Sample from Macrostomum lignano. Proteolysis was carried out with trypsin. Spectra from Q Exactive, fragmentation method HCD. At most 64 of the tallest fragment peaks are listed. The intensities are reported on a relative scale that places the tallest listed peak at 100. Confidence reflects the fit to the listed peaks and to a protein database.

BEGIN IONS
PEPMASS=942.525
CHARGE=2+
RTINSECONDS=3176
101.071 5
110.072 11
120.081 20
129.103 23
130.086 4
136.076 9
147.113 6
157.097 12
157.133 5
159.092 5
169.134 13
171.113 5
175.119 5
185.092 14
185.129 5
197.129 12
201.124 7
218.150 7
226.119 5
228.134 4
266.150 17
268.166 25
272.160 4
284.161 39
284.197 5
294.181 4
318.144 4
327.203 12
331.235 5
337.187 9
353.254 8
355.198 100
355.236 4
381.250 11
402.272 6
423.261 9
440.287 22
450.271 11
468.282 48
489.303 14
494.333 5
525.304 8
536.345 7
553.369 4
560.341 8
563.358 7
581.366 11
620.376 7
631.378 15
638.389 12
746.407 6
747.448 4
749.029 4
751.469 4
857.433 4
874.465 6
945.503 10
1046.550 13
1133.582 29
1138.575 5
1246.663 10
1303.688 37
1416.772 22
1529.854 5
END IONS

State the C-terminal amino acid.
K = lysine.

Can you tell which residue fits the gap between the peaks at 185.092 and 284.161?
They sit 99.069 apart, and that matches valine (V) (residue mass 99.068).

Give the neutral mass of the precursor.
In daltons, 1883.035, from (m/z − 1.00728) × 2.

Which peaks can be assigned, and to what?
101.071 = Imm-Q, 129.103 = y1-H2O, 130.086 = y1-NH3, 147.113 = y1, 157.097 = a2, 157.133 = internal-AI-CO, 169.134 = internal-PV-CO, 171.113 = internal-VA, 185.092 = b2, 185.129 = internal-AI, 197.129 = internal-PV, 201.124 = y2-NH3, 218.150 = y2, 266.150 = b3-H2O, 268.166 = internal-PVA, 272.160 = internal-SAL, 284.161 = b3, 284.197 = internal-VAI, 327.203 = a4, 331.235 = y3, 337.187 = b4-H2O, 355.198 = b4, 355.236 = internal-AILG, 381.250 = internal-PVAI, 402.272 = y4, 440.287 = a5, 450.271 = b5-H2O, 468.282 = b5, 489.303 = y5, 494.333 = internal-PVAIL, 553.369 = a6, 560.341 = y6, 563.358 = b6-H2O, 581.366 = b6, 620.376 = b7-H2O, 631.378 = y7, 638.389 = b7, 746.407 = y8, 751.469 = b8, 857.433 = y9-NH3, 874.465 = y9, 945.503 = y10, 1046.550 = y11, 1133.582 = y12, 1246.663 = y13, 1303.688 = y14, 1416.772 = y15, 1529.854 = y16

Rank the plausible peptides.
SPVAILGLSTAQDAASALAK (99%)

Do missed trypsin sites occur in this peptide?
No site was missed.

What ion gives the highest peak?
The ion b4 accounts for m/z 355.198: the first 4 residues (SPVA), charge 1+.

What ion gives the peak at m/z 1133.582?
m/z 1133.582 is y12: the last 12 residues (STAQDAASALAK), charge 1+.

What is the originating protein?
Nucleolin (A0A1I8GPG4), residues 147 to 166 (shared; other genes: 2).